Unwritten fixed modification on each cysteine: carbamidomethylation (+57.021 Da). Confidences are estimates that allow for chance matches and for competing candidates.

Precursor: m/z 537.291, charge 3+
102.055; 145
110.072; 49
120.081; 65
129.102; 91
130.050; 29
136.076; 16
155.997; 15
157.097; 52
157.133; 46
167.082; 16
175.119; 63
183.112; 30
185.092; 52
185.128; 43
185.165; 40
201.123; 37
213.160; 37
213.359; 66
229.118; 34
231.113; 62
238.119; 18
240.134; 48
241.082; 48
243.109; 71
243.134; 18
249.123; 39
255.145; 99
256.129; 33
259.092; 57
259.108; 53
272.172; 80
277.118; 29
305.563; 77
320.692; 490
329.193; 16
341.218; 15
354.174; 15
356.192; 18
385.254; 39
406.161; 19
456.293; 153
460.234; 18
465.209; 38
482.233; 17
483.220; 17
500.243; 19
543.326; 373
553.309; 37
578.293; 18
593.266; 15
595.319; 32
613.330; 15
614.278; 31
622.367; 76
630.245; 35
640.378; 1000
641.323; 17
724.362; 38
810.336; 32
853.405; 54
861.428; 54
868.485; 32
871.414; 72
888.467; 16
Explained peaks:
102.055 → a(1)
157.097 → int PS-28
157.133 → int AL-28
167.082 → int PS-18
175.119 → y(1)
185.092 → int PS
185.128 → int AL
201.123 → int EV-28
229.118 → int EV
238.119 → int PSA-18
240.134 → b(2)-18
241.082 → int EE-18
243.109 → int NQ
243.134 → int LE
255.145 → y(2)-17
256.129 → int PSA
259.092 → int EE
272.172 → y(2)
320.692 → y(6)^2
354.174 → b(3)-18
356.192 → int NQL
385.254 → y(3)
456.293 → y(4)
482.233 → b(4)-18
483.220 → b(4)-17
500.243 → b(4)
543.326 → y(5)
595.319 → b(5)-18
613.330 → b(5)
622.367 → y(6)-18
640.378 → y(6)
724.362 → b(6)-18
853.405 → b(7)-18
868.485 → y(8)
871.414 → b(7)
ID: EKNQLEEVPSALPR, 0.99
Intensity explained: 76%
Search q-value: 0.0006
Organism: Mus musculus
Observed mass: 1608.851 Da
Termini: one end was not made by the enzyme
Stretches of unproven order: E1-Q4

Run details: This sample is of Mus musculus origin. Conditions of this sample: treatment: pulsed SILAC heavy lysine diet. The proteins underwent trypsin digestion. Fragmentation was done with HCD.